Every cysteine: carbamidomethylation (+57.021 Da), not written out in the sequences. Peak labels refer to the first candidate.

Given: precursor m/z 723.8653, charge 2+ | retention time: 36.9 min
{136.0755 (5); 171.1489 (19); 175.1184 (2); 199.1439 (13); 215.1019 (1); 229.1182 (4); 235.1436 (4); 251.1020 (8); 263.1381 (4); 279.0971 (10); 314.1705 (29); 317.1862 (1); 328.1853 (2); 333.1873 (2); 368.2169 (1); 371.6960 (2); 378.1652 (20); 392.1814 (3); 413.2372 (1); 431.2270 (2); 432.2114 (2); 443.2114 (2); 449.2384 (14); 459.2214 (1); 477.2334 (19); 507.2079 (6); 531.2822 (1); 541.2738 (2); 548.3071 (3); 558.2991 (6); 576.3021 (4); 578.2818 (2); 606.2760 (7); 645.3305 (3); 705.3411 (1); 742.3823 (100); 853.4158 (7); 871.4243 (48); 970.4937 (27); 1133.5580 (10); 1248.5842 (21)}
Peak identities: {"imm. Y": 136.0755, "a2": 171.1489, "y1": 175.1184, "b2": 199.1439, "VD internal": 215.1019, "VE internal": 229.1182, "YV-28 internal": 235.1436, "DY-28 internal": 251.1020, "YV internal": 263.1381, "DY internal": 279.0971, "b3": 314.1705, "y3": 333.1873, "y7^2+": 371.6960, "VDY internal": 378.1652, "YVE internal": 392.1814, "a4": 449.2384, "b4-18": 459.2214, "b4": 477.2334, "DYVE internal": 507.2079, "y5-17": 541.2738, "a5": 548.3071, "y5": 558.2991, "b5": 576.3021, "y6": 645.3305, "b6": 705.3411, "y7": 742.3823, "y8-18": 853.4158, "y8": 871.4243, "y9": 970.4937, "y10": 1133.5580, "y11": 1248.5842}
Putative IDs:
1) VVDYVEPSPQGTR: confident, 99%
Calculated mass: 1445.7151 Da | Backbone bonds with an ion: 9 of 12 | Species: Homo sapiens | Order not fixed by the main ion series: P9-Q10, G11-T12

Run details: Organism of origin: Homo sapiens. The experiment used HCD for fragmentation.